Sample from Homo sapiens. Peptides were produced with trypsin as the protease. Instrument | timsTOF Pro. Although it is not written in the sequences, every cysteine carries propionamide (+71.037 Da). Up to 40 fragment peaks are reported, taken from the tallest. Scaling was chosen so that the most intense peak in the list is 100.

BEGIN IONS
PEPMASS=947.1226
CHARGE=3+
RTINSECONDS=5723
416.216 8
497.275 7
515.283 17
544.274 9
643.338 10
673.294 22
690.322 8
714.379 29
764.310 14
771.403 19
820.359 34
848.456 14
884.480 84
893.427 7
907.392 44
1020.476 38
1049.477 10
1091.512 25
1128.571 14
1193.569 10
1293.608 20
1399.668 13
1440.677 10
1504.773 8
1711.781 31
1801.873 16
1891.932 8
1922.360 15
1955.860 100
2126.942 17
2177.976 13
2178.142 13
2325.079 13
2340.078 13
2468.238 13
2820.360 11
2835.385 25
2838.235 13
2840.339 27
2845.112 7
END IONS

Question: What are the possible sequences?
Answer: AVSTGVQAGIPM[+15.9949]PCFTTALSFYDGYR
Estimated confidence: 99%

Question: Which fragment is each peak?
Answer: 416.216 b5, 497.275 b6-H2O, 515.283 b6, 643.338 b7, 673.294 y5, 714.379 b8, 764.310 int PM[+15.9949]PCFT, 771.403 b9, 820.359 y6, 884.480 b10, 907.392 y7, 1020.476 y8, 1091.512 y9, 1128.571 b12, 1293.608 y11, 1399.668 b14, 1440.677 y12, 1711.781 y14, 1801.873 b18-H2O, 1955.860 y16, 2325.079 y20

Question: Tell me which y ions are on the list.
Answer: y5, y6, y7, y8, y9, y11, y12, y14, y16 and y20.

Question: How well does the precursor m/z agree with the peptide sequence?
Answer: From the calculated m/z, 947.1192, an error of +3.6 ppm follows.